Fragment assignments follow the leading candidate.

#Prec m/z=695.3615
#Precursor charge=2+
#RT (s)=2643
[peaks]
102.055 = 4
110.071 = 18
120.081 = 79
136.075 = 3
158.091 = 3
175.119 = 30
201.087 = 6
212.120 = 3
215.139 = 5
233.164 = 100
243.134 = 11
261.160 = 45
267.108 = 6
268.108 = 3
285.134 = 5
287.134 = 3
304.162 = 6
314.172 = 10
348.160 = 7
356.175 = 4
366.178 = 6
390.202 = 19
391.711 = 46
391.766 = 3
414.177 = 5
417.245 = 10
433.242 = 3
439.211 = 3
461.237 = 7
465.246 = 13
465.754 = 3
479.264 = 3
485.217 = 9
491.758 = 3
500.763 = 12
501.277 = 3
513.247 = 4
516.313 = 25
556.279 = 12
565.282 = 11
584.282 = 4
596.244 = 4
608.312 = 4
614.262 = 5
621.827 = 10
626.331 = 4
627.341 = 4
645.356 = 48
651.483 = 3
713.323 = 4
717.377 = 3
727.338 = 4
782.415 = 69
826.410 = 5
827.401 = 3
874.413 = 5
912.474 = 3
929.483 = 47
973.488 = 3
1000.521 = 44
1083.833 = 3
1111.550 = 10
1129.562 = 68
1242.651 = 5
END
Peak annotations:
a2	233.164
Imm-F	120.081
y6	782.415
y9	1129.562
y5	645.356
y7	929.483
y6^2+	391.711
b2	261.160
y8	1000.521
y1	175.119
y4	516.313
b3	390.202
Imm-H	110.071
y7^2+	465.246
y9-18^2+	556.279
y8^2+	500.763
y9^2+	565.282
internal LE	243.134
y10^2+	621.827
y3	417.245
y9-18	1111.550
internal LEA	314.172
internal EAFH	485.217
b4	461.237
internal HE	267.108
internal HEV	366.178
internal EA	201.087
y2	304.162
internal FHE	414.177
y10	1242.651
internal LE-28	215.139
internal FH	285.134
b7	874.413
internal FHEV	513.247
b5	608.312
Imm-E	102.055
y5-18	627.341
y1-17	158.091
a4	433.242
y2-17	287.134
internal HEVL	479.264
y8-18^2+	491.758
First choice: FLEAFHEVLER
Confidence: very strong
Theoretical neutral mass: 1388.7089 Da
Explained intensity: 91%
Backbone bonds with an ion: 10 of 10
Precursor neutral mass: 1388.708 Da

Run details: Recorded for this sample: run type: standard. Fragmentation was carried out by HCD. Material: synthetic peptides.